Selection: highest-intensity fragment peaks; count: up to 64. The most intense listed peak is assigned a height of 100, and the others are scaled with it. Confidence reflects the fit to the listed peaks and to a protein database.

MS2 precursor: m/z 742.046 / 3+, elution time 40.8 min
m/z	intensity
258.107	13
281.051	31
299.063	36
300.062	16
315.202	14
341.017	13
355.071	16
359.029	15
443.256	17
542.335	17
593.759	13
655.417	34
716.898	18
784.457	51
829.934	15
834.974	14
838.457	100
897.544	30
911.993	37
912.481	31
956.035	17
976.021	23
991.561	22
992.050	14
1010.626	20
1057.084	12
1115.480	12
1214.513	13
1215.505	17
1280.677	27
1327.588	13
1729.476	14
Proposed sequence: GSEQFPFGGEGVLIELVQAPK with a sodium ion in place of a proton (+21.982 Da); the site is not settled
Confidence: 90%
Not ruled out: none found
Precursor neutral mass: 2223.116 Da
Assigned peaks: int EQ = 258.107, y3 = 315.202, y4 = 443.256, y5 = 542.335, y6 = 655.417, y7 = 784.457, y16-NH3 2+ = 829.934, y16 2+ = 838.457, y8 = 897.544, y17 2+ = 911.993, y18 2+ = 976.021, y9 = 1010.626, b12 = 1214.513, b13 = 1327.588

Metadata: The sample was prepared from Myxococcus xanthus. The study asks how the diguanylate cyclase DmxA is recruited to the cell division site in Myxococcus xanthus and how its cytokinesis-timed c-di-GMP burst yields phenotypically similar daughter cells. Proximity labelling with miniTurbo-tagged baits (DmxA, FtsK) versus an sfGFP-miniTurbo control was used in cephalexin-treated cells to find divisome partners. Protease: trypsin. Instrument: Orbitrap Exploris 480; fragmentation: HCD.